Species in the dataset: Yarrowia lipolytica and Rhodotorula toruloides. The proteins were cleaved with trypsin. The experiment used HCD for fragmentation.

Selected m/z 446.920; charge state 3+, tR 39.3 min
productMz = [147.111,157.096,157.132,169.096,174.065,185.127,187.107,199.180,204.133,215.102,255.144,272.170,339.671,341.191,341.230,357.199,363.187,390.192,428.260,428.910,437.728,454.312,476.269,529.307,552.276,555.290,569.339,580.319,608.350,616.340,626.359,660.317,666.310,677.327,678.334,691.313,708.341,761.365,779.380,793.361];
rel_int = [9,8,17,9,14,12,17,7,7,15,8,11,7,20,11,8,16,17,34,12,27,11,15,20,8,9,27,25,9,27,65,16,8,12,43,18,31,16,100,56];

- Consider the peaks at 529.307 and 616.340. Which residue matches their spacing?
  The interval measures 87.033 and matches serine (S), residue mass 87.032.

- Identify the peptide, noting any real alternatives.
  * RALIDGPSTGVPR | 99%

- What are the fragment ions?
  m/z 272.170: y2
m/z 428.260: y4
m/z 529.307: y5
m/z 616.340: y6
m/z 357.199: y7^2+
m/z 341.230: b3
m/z 454.312: b4
m/z 569.339: b5
m/z 626.359: b6
m/z 255.144: y2-17
m/z 608.350: b6-18

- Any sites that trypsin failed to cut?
  Total missed: 1 (after R1).

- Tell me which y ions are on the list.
  y2, y4, y5, y6 and y7.

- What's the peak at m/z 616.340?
  Ion y6 is the peak at m/z 616.340: the last 6 residues (STGVPR), charge 1+.